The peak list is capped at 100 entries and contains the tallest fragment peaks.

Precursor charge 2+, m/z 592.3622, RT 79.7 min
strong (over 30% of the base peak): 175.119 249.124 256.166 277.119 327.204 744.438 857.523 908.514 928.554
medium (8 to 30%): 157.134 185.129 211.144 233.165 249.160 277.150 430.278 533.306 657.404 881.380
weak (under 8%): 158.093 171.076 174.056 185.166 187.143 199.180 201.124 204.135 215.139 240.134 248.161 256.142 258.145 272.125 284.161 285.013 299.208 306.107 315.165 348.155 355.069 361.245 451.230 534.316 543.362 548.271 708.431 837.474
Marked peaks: 157.134 int AL-CO, 158.093 y1-NH3, 175.119 y1, 185.129 int AL, 201.124 int IS, 256.166 b3, 299.208 a4, 315.165 int ISN, 327.204 b4, 430.278 y4, 543.362 y5, 657.404 y6, 744.438 y7, 857.523 y8, 928.554 y9
Best match: AALAISNIGVVR - high
Mass error: +1.2 ppm; Share of listed intensity explained: 58%; Bonds covered: 7 of 11; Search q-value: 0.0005; Protein match: Plastid lipid-associated protein/fibrillin conserved domain-containing protein (THAPSDRAFT_5967, B8C567); Protein positions: 208-219; Precursor neutral mass: 1182.710 Da

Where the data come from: The study asks how marine diatoms respond at the proteome level to scarce zinc and cobalt, and identifies two Zn/Co responsive proteins (ZCRP-A and ZCRP-B). In this dataset, Thalassiosira pseudonana cultures grown with added zinc (no cobalt) or with a range of added cobalt (no zinc) were analysed by label-free global proteomics. Recorded for this sample: organism: Thalassiosira pseudonana; strain: CCMP1335; material: whole cells; treatment: cobalt added (no zinc); time: log phase; medium: EDTA-buffered trace metal seawater medium. The peptides result from digestion with trypsin. Run on Q Exactive.